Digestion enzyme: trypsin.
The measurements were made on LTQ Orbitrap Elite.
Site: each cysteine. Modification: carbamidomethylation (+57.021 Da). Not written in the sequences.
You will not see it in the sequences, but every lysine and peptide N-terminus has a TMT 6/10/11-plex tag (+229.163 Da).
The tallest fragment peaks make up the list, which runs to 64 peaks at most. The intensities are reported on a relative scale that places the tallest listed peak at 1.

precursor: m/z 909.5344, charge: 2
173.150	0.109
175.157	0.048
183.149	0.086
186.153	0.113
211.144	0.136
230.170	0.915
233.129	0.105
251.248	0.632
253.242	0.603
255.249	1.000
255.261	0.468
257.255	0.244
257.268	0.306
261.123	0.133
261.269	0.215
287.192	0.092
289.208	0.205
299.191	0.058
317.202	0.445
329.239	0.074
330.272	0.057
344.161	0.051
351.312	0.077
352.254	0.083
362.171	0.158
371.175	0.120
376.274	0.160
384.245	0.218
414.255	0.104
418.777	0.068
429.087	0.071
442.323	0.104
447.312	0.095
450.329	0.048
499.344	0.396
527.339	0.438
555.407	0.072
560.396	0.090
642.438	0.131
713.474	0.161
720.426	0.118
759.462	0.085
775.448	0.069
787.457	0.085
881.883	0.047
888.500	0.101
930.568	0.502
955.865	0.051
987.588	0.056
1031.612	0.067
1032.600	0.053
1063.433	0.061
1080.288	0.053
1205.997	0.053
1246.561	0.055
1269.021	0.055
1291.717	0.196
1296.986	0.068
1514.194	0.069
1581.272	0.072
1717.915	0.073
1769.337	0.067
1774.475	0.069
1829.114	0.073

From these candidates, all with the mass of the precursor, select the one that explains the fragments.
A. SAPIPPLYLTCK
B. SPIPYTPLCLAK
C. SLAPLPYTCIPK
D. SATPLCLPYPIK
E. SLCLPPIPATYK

B (SPIPYTPLCLAK). Compare the matched b and y ions: 2 for A, 12 for B, 2 for C, 2 for D and 2 for E.

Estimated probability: 0.99
Matched peaks:
intact tag 230.170
y6 930.568
b1 317.202
b3 527.339
a3 499.344
a1 289.208
y9 1291.717
y1 376.274
internal PYT 362.171
internal PLC 371.175
y4 720.426
b2 414.255
b6 888.500
y2 447.312
y3 560.396
b5 787.457
a5 759.462
y7 1031.612
internal PYT-H2O 344.161